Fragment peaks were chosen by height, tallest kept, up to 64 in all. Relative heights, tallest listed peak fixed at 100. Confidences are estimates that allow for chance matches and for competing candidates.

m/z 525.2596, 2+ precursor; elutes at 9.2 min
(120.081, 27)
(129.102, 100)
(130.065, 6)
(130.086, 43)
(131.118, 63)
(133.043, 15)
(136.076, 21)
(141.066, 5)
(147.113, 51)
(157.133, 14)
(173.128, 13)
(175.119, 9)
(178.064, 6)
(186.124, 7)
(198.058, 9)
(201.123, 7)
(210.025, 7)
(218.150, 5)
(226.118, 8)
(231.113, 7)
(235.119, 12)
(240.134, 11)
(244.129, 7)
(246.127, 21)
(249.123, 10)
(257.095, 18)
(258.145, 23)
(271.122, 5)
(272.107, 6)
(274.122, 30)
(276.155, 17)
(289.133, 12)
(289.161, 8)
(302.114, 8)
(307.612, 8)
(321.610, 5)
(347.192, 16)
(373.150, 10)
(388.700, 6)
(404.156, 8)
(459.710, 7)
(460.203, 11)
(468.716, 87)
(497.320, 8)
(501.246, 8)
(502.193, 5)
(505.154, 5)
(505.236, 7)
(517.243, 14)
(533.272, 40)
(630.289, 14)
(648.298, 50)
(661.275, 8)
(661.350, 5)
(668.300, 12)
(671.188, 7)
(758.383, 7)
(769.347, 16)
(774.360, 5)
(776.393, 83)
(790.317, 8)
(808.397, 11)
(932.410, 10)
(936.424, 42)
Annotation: 147.113 is y1 +K; 276.155 is y2 +E; 347.192 is y3 +A; 533.272 is y4 +W; 648.298 is y5 +D; 776.393 is y6 +K; 388.700 is y6 2+; 936.424 is y7 +C(+57.02); 468.716 is y7 2+; 274.122 is b2 +LC(+57.02); 517.243 is b4 +KD; 774.360 is b6 +WA; 129.102 is y1-H2O; 130.086 is y1-NH3; 258.145 is y2-H2O; 630.289 is y5-H2O; 758.383 is y6-H2O; 459.710 is y7-H2O 2+; 460.203 is y7-NH3 2+; 246.127 is a2; 244.129 is int(KD); 289.133 is int(C(+57.02)K); 302.114 is int(DW); 373.150 is int(DWA); 501.246 is int(KDWA); 502.193 is int(DWAE); 133.043 is imm C(cam)
Peptide candidates:
1) LC(+57.02)KDWAEK (0.99)
Formula: C46H72N12O14S
Mass error: +3.3 ppm
Bond coverage: 7 of 7
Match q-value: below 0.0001
Protein match: NACHT, LRR and PYD domains-containing protein 5 (NLRP5, P59047)
Protein's organism: Homo sapiens

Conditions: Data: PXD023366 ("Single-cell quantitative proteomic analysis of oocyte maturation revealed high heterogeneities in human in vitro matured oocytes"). Sample species: Homo sapiens. Experimental condition: material: oocyte (single cell); time: metaphase II; treatment: in vitro maturation. Digestion of the proteins employed trypsin. MS/MS on Q Exactive HF, fragmentation by HCD.